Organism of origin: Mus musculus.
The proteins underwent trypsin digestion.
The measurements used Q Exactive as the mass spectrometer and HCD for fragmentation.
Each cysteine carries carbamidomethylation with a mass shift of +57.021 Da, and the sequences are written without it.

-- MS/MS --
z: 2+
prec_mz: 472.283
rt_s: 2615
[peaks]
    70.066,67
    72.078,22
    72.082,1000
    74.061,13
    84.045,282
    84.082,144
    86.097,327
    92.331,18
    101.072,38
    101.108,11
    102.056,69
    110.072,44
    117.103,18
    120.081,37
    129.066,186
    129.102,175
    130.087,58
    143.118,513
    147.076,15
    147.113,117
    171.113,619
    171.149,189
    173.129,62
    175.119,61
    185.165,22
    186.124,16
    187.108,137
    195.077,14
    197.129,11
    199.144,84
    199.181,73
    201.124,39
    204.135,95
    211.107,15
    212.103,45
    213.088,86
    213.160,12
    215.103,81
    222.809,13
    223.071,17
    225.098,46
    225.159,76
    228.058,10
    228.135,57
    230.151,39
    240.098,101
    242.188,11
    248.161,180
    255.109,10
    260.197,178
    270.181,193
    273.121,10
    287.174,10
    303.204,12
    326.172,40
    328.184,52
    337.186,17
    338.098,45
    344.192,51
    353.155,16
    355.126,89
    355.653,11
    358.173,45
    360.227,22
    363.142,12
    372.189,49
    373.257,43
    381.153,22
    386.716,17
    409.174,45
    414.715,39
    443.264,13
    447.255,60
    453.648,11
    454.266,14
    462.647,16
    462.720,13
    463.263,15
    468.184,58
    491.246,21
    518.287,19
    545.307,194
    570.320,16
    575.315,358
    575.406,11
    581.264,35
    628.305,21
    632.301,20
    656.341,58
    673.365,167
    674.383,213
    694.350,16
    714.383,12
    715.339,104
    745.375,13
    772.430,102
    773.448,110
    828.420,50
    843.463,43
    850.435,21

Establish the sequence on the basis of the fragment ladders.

Taking the precursor at m/z 472.283 with its charge of 2+, we get a neutral mass of 942.551 Da.

y series, reading in from the C-terminus, initial value water plus a proton (19.018):
y1 147.113: +128.095 = K
y2 204.135: +57.022 = G
y3 303.204: +99.069 = V
y4 360.227: +57.023 = G
y5 447.255: +87.028 = S
y6 518.287: +71.032 = A
y7 575.315: +57.028 = G
y8 674.383: +99.068 = V
y9 773.448: +99.065 = V
What is left from the last y ion to MH+: 170.11 = a gap that fits A + V, or G + L/I (order open)

From a start of one proton (1.007), the b ions read from the N-terminal end:
b2 171.113: +170.106 = a gap that fits A + V, or G + L/I (order open)
b3 270.181: +99.068 = V

Together the steps give <gap 170.106>VVGASGVGK, with each open stretch written as its mass.

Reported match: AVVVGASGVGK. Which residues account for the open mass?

AV weighs 170.106, for the gap of 170.106.
Calculated mass 942.550 Da; observed 942.551 Da.

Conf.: 0.99
Marked peaks:
72.082: imm. V
84.082: imm. K-NH3
101.072: internal GA-CO
101.108: imm. K
129.066: internal GA
129.102: y1-H2O
130.087: y1-NH3
143.118: a2
147.113: y1
171.113: b2
171.149: internal VV-CO
186.124: y2-H2O
187.108: y2-NH3
199.144: internal VV
204.135: y2
228.135: internal VGA
242.188: a3
270.181: b3
273.121: internal GASG
303.204: y3
360.227: y4
447.255: y5
518.287: y6
575.315: y7
674.383: y8
773.448: y9